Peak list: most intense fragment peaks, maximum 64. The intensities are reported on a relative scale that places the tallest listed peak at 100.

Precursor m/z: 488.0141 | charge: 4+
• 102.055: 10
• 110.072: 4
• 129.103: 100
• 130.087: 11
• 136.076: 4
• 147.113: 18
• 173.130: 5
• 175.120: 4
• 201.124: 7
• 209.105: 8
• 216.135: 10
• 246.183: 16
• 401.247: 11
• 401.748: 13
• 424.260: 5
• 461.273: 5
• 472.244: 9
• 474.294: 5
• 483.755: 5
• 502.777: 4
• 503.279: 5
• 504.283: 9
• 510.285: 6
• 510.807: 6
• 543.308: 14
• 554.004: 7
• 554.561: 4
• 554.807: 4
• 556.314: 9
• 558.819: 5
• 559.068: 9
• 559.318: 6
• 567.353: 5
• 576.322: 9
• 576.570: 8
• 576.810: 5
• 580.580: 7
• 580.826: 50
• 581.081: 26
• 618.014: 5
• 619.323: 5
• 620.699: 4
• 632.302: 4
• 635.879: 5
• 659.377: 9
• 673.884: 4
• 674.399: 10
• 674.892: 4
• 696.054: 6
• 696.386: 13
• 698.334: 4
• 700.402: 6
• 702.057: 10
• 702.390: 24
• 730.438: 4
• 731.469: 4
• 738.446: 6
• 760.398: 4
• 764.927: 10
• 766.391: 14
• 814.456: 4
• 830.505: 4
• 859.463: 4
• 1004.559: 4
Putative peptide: KSTAPALQWGYNSLERK (fairly high, 90%)
Mods: none | Formula: C87H137N25O26 | Intensity explained: 27% | Bond coverage: 4 of 16 | Protein: Small ribosomal subunit protein uS12 (rpsL, A0A8S0XAM9) | Location: 18-34 | Species: Acididesulfobacillus acetoxydans
Annotation:
• 102.055: 10 "immonium E"
• 110.072: 4 "n/a"
• 129.103: 100 "y1-H2O"
• 130.087: 11 "y1-NH3"
• 136.076: 4 "immonium Y"
• 147.113: 18 "y1"
• 173.130: 5 "n/a"
• 175.120: 4 "n/a"
• 201.124: 7 "n/a"
• 209.105: 8 "n/a"
• 216.135: 10 "b2"
• 246.183: 16 "n/a"
• 401.247: 11 "n/a"
• 401.748: 13 "n/a"
• 424.260: 5 "n/a"
• 461.273: 5 "n/a"
• 472.244: 9 "n/a"
• 474.294: 5 "n/a"
• 483.755: 5 "y8^2"
• 502.777: 4 "n/a"
• 503.279: 5 "n/a"
• 504.283: 9 "n/a"
• 510.285: 6 "n/a"
• 510.807: 6 "n/a"
• 543.308: 14 "n/a"
• 554.004: 7 "n/a"
• 554.561: 4 "n/a"
• 554.807: 4 "n/a"
• 556.314: 9 "b6"
• 558.819: 5 "n/a"
• 559.068: 9 "n/a"
• 559.318: 6 "n/a"
• 567.353: 5 "n/a"
• 576.322: 9 "n/a"
• 576.570: 8 "n/a"
• 576.810: 5 "n/a"
• 580.580: 7 "n/a"
• 580.826: 50 "n/a"
• 581.081: 26 "n/a"
• 618.014: 5 "n/a"
• 619.323: 5 "n/a"
• 620.699: 4 "n/a"
• 632.302: 4 "y10-NH3^2"
• 635.879: 5 "n/a"
• 659.377: 9 "n/a"
• 673.884: 4 "n/a"
• 674.399: 10 "n/a"
• 674.892: 4 "n/a"
• 696.054: 6 "n/a"
• 696.386: 13 "n/a"
• 698.334: 4 "n/a"
• 700.402: 6 "n/a"
• 702.057: 10 "n/a"
• 702.390: 24 "n/a"
• 730.438: 4 "n/a"
• 731.469: 4 "n/a"
• 738.446: 6 "n/a"
• 760.398: 4 "n/a"
• 764.927: 10 "n/a"
• 766.391: 14 "n/a"
• 814.456: 4 "n/a"
• 830.505: 4 "n/a"
• 859.463: 4 "n/a"
• 1004.559: 4 "n/a"

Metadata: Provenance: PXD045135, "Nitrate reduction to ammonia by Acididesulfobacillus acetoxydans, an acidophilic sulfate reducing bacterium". Sample: Acididesulfobacillus acetoxydans. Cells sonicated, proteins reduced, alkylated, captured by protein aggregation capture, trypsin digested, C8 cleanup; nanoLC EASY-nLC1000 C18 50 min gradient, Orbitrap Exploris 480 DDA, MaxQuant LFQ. Experimental condition: strain: DSM 29876; material: cells; medium: anoxic basal medium with glycerol and yeast extract; time: mid-exponential phase; treatment: sulfate as electron acceptor (20 mM sulfate). The digest was prepared with trypsin. How were the spectra acquired? On Orbitrap Exploris 480, using HCD.